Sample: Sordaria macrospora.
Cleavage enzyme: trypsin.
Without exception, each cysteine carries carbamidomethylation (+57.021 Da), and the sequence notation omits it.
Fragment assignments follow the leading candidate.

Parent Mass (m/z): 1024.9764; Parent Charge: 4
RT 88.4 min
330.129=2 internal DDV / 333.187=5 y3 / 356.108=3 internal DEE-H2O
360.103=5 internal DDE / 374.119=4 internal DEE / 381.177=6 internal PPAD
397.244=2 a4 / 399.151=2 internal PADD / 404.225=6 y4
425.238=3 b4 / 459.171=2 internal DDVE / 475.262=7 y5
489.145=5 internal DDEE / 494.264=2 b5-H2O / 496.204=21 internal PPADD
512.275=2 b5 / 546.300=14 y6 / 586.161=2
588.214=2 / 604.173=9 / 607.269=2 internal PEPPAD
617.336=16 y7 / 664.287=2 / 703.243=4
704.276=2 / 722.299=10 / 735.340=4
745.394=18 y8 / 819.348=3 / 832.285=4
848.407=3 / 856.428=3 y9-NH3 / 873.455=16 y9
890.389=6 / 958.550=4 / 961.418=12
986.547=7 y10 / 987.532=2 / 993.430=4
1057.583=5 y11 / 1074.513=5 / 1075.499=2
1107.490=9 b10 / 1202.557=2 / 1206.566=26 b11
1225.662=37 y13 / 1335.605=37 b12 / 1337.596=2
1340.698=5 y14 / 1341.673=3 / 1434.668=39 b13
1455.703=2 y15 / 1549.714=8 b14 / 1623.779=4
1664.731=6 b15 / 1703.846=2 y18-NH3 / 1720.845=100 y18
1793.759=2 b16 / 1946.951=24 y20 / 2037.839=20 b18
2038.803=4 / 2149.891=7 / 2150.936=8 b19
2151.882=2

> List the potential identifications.
(pyro)-QSIISVEHDDVEVDDEEDIPEPPADDPAALQQAAAAASR (confident)